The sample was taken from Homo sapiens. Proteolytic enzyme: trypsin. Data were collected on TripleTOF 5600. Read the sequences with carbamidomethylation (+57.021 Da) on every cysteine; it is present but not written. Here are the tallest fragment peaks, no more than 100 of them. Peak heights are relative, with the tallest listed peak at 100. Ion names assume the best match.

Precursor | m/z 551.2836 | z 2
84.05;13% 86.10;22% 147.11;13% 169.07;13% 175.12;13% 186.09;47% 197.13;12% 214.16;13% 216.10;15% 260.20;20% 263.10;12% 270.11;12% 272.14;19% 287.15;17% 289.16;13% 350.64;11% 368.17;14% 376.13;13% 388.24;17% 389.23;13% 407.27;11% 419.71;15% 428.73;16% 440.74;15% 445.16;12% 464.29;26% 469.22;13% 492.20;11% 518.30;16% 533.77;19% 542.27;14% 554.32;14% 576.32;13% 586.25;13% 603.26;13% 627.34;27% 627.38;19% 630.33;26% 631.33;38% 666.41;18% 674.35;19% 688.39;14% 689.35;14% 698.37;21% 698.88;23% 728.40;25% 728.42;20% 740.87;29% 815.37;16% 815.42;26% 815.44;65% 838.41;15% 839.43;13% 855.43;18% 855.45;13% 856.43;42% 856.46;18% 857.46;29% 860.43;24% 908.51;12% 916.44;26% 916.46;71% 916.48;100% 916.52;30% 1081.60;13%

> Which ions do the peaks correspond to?
147.11 = y1, 260.20 = y2, 407.27 = y3, 464.29 = y4, 627.34 = y5, 728.40 = y6, 815.42 = y7, 916.48 = y8, 186.09 = b2, 270.11 = b3-NH3, 542.27 = precursor-H2O 2+, 84.05 = Q-NH3 immonium

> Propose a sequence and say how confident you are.
GQTSTYGFLK (confidence 99%)

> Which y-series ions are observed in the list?
y1, y2, y3, y4, y5, y6, y7 and y8.

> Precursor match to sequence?
Against the calculated m/z of 551.2824, the error is +2.2 ppm.

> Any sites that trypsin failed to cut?
No missed cleavages.